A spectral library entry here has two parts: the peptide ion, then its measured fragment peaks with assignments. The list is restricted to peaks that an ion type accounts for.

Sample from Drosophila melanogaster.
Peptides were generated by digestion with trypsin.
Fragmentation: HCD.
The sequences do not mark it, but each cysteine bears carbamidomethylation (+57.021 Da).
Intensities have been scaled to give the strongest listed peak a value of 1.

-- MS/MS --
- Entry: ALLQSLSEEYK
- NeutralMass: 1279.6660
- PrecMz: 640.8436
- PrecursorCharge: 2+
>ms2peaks
[101.072]=0.08 (imm(Q))
[129.103]=0.19 (y1-H2O+)
[130.087]=0.07 (y1-NH3+)
[136.077]=0.08 (imm(Y))
[147.113]=0.15 (y1+)
[157.134]=0.82 (a2+)
[173.130]=0.04 (internal SL-CO)
[185.129]=0.87 (b2+)
[199.072]=0.05 (internal SE-H2O)
[199.182]=0.09 (internal LL-CO)
[201.124]=0.04 (internal SL)
[216.099]=0.05 (internal QS)
[217.083]=0.05 (internal SE)
[227.177]=0.05 (internal LL)
[242.151]=0.32 (internal LQ)
[259.093]=0.03 (internal EE)
[292.167]=0.03 (y2-H2O+)
[298.214]=0.17 (b3+)
[310.177]=0.31 (y2+)
[311.175]=0.05 (internal LQS-H2O)
[329.183]=0.06 (internal LQS)
[346.126]=0.11 (internal SEE)
[421.210]=0.10 (y3-H2O+)
[439.221]=0.10 (y3+)
[459.212]=0.03 (internal LSEE)
[483.235]=0.08 (y8-H2O++)
[509.192]=0.03 (internal SEEY)
[568.265]=0.09 (y4+)
[655.296]=0.36 (y5+)
[768.381]=0.22 (y6+)
[837.400]=0.05 (y7-H2O+)
[855.414]=1.00 (y7+)
[965.464]=0.14 (y8-H2O+)
[966.448]=0.42 (y8-NH3+)
[983.473]=0.40 (y8+)
[1096.558]=0.35 (y9+)
Chance of being right: 99%

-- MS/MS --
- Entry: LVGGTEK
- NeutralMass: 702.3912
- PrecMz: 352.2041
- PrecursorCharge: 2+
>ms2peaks
[101.108]=0.06 (imm(K))
[102.056]=0.08 (imm(E))
[129.103]=1.00 (y1-H2O+)
[130.087]=0.25 (y1-NH3+)
[147.114]=0.35 (y1+)
[185.166]=0.80 (a2+)
[198.088]=0.07 (internal GGT-H2O)
[213.161]=0.12 (b2+)
[216.099]=0.09 (internal GGT)
[258.146]=0.09 (y2-H2O+)
[276.156]=0.07 (y2+)
[345.141]=0.06 (internal GGTE)
[473.238]=0.12 (y5-H2O+)
[491.248]=0.95 (y5+)
[590.317]=0.33 (y6+)
Chance of being right: 95%

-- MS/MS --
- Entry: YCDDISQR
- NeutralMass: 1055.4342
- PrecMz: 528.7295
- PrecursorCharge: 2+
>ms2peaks
[136.076]=1.00 (imm(Y))
[158.094]=0.04 (y1-NH3+)
[175.120]=0.22 (y1+)
[276.066]=0.04 (internal CD)
[296.108]=0.07 (a2+)
[324.103]=0.08 (b2+)
[373.184]=0.03 (y3-NH3+)
[390.212]=0.18 (y3+)
[391.095]=0.06 (internal CDD)
[503.295]=0.26 (y4+)
[618.323]=0.21 (y5+)
[715.341]=0.04 (y6-H2O+)
[733.350]=0.62 (y6+)
[893.383]=0.34 (y7+)
Chance of being right: 99%

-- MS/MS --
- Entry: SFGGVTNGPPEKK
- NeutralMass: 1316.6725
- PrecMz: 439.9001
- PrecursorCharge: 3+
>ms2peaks
[102.056]=0.02 (imm(E))
[120.081]=0.28 (imm(F))
[127.087]=0.02 (internal GP-CO)
[129.103]=0.14 (y1-H2O+)
[130.087]=0.06 (y1-NH3+)
[147.113]=0.11 (y1+)
[155.082]=0.02 (internal GP)
[157.098]=0.02 (internal GV)
[173.129]=0.02 (internal VT-CO)
[201.124]=0.03 (internal VT)
[205.098]=0.02 (internal FG)
[207.114]=1.00 (a2+)
[214.119]=0.07 (internal GGV)
[216.099]=0.03 (internal TN)
[227.103]=0.02 (internal PE)
[235.109]=0.10 (b2+)
[240.135]=0.01 (internal EK-H2O)
[257.198]=0.01 (y2-H2O+)
[258.146]=0.01 (internal EK)
[273.121]=0.01 (internal TNG)
[275.209]=0.09 (y2+)
[297.157]=0.03 (internal VTN-H2O)
[315.167]=0.05 (internal VTN)
[324.156]=0.02 (internal PPE)
[355.199]=0.02 (internal PEK)
[381.178]=0.02 (internal GPPE)
[427.227]=0.02 (y8-NH3++)
[435.739]=0.05 (y8++)
[452.252]=0.04 (internal PPEK)
[485.272]=0.02 (y9++)
[501.305]=0.06 (y4+)
[505.268]=0.02 (y10-NH3++)
[533.289]=0.02 (y11-H2O++)
[533.784]=0.02 (y11-NH3++)
[542.295]=0.10 (y11++)
[580.348]=0.02 (y5-H2O+)
[598.358]=0.14 (y5+)
[655.380]=0.17 (y6+)
[752.397]=0.05 (y7-NH3+)
[769.423]=0.13 (y7+)
[853.446]=0.07 (y8-NH3+)
[870.471]=0.17 (y8+)
Chance of being right: 99%

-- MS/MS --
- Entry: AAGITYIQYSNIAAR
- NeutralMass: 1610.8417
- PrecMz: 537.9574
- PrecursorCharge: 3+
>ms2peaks
[101.072]=0.23 (imm(Q))
[115.087]=0.43 (a2+)
[136.076]=1.00 (imm(Y))
[143.082]=0.32 (b2+)
[158.093]=0.13 (y1-NH3+)
[175.120]=0.33 (y1+)
[200.104]=0.19 (b3+)
[242.151]=0.13 (internal AGI)
[246.156]=0.14 (y2+)
[272.162]=0.12 (internal GIT)
[317.195]=0.32 (y3+)
[430.279]=0.18 (y4+)
[544.323]=0.32 (y5+)
[559.289]=0.12 (b6-H2O+)
[577.299]=0.18 (b6+)
[631.356]=0.59 (y6+)
[777.390]=0.11 (y7-NH3+)
[794.419]=0.73 (y7+)
[905.449]=0.14 (y8-NH3+)
[922.478]=0.35 (y8+)
Chance of being right: 99%